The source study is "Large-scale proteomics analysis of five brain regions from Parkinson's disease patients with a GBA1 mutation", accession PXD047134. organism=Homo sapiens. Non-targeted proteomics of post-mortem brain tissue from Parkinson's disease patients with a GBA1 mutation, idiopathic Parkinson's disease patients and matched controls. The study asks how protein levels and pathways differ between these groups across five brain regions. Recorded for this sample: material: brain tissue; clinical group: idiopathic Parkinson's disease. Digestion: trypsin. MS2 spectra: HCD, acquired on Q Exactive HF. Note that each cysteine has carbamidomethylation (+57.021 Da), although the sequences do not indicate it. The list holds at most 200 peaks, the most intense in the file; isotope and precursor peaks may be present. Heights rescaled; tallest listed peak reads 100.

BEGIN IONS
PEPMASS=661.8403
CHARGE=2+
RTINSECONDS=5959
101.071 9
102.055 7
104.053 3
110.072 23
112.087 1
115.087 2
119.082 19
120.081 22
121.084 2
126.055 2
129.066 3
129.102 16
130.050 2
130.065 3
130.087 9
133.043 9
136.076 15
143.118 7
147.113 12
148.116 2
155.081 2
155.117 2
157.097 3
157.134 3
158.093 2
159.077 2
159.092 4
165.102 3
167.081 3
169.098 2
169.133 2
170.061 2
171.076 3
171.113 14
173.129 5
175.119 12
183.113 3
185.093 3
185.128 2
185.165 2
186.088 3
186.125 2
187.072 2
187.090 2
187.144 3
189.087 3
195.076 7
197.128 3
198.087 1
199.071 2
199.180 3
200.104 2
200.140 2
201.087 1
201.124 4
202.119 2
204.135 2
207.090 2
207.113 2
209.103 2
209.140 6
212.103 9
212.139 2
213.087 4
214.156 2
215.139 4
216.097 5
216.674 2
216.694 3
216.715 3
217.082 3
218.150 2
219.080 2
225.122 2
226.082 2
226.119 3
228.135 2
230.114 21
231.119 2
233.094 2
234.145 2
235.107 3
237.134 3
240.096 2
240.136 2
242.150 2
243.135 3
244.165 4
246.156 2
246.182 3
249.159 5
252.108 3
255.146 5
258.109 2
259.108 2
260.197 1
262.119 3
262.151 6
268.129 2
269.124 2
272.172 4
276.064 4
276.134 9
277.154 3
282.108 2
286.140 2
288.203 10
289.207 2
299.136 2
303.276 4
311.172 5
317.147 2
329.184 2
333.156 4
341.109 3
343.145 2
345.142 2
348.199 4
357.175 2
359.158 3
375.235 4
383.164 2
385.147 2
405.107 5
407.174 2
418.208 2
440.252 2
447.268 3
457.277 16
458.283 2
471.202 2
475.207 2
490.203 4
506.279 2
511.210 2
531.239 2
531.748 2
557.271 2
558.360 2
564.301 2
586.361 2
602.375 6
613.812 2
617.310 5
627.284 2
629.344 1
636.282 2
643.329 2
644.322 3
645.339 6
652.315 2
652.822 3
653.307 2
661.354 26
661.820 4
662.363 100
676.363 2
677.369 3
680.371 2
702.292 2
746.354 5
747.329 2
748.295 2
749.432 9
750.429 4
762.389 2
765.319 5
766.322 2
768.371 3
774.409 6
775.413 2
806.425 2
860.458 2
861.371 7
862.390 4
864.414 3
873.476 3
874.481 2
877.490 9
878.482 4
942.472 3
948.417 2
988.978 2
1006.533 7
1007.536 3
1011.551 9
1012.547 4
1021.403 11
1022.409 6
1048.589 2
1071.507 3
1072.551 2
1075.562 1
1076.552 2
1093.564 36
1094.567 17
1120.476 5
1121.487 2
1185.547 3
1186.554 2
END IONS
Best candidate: TQSEQFNLLSR, 99%
PTMs: none | Theoretical neutral mass: 1321.6626 Da | Intensity explained: 21% | Neutral mass: 1321.666 Da | Stretches of unproven order: T1-Q2, F6-L8
Peak assignments: 101.071 imm(Q), 102.055 imm(E), 112.087 imm(R-NH3), 120.081 imm(F), 121.084 imm(F) isotope, 158.093 y(1)-NH3+, 175.119 y(1)+, 202.119 a(2)+, 212.103 b(2)-H2O+, 213.087 b(2)-NH3+, 230.114 b(2)+, 231.119 b(2)+ isotope, 262.151 y(2)+, 299.136 b(3)-H2O+, 317.147 b(3)+, 345.142 internal QSE, 375.235 y(3)+, 749.432 y(6)+, 750.429 y(6)+ isotope, 860.458 y(7)-NH3+, 877.490 y(7)+, 1006.533 y(8)+, 1007.536 y(8)+ isotope, 1075.562 y(9)-H2O+, 1093.564 y(9)+, 1094.567 y(9)+ isotope
Apparently also in the isolation window: FQMTQEVVCDECPNVK (3+, m/z 661.96): 147.113 y(1)+, 246.182 y(2)+, 276.134 b(2)+, 407.174 b(3)+, 457.277 y(4)+, 617.310 y(5)+, 636.282 b(5)+, 746.354 y(6)+, 765.319 b(6)+, 1021.403 y(8)+, 1120.476 y(9)+